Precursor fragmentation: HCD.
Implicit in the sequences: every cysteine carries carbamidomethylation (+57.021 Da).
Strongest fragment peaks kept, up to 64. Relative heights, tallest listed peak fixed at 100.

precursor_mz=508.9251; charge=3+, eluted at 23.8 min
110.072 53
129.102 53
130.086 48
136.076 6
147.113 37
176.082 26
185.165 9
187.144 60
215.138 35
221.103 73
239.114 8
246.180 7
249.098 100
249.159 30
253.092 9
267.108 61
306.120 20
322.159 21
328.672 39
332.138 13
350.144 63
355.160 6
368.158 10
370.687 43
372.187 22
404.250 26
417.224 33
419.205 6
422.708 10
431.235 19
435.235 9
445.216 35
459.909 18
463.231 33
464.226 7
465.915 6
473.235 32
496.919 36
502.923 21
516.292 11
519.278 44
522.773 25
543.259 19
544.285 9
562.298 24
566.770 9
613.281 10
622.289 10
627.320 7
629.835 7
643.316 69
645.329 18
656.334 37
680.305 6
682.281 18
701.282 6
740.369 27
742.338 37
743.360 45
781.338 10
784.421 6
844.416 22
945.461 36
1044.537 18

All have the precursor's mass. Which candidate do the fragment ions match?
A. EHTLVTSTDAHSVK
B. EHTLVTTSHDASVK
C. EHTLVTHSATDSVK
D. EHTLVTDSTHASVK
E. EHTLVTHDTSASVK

(B)
Ion types: b and y; matched: 13 for A, 17 for B, 11 for C, 12 for D and 12 for E.

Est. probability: 0.99
Annotated peaks:
m/z 110.072: imm H
m/z 129.102: y1-H2O
m/z 130.086: y1-NH3
m/z 147.113: y1
m/z 187.144: int(TL-CO)
m/z 215.138: int(TL)
m/z 239.114: a2
m/z 246.180: y2
m/z 249.098: b2-H2O
m/z 253.092: int(HD)
m/z 267.108: b2
m/z 328.672: y6(2+)
m/z 350.144: b3-H2O
m/z 368.158: b3
m/z 372.187: y7(2+)
m/z 404.250: y4
m/z 422.708: y8(2+)
m/z 463.231: b4-H2O
m/z 464.226: y9-H2O(2+)
m/z 465.915: y13(3+)
m/z 473.235: y9(2+)
m/z 502.923: prec-H2O(3+)
m/z 519.278: y5
m/z 522.773: y10(2+)
m/z 562.298: b5-H2O
m/z 629.835: y12(2+)
m/z 656.334: y6
m/z 743.360: y7
m/z 844.416: y8
m/z 945.461: y9
m/z 1044.537: y10